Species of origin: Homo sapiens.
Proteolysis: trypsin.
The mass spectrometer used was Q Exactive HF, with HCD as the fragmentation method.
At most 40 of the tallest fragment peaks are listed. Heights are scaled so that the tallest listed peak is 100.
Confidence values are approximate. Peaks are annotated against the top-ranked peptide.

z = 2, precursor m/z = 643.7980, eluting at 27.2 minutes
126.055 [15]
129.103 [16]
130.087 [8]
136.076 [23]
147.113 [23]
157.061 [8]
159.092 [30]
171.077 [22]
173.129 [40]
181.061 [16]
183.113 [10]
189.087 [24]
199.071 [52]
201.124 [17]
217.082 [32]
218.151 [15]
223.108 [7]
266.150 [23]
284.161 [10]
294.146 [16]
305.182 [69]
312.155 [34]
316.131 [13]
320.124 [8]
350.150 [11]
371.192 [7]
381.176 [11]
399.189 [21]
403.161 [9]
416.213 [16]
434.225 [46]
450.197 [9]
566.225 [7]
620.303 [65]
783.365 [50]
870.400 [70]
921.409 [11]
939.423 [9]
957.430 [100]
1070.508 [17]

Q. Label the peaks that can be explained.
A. y1 147.113, y2 218.151, y3 305.182, y4 434.225, y5 620.303, y6 783.365, y7 870.400, y8 957.430, y9 1070.508, b2 217.082, y1-H2O 129.103, y1-NH3 130.087, y2-NH3 201.124, y4-H2O 416.213, y8-H2O 939.423, b2-H2O 199.071, b3-H2O 312.155, b4-H2O 399.189, a2 189.087, WE internal 316.131, YW internal 350.150, WES internal 403.161, SYWE internal 566.225, immonium Y 136.076, immonium W 159.092

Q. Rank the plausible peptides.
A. ESLSSYWESAK
Reliability: high

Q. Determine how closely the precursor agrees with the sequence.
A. theoretical_mz=643.7986; error=-0.9 ppm.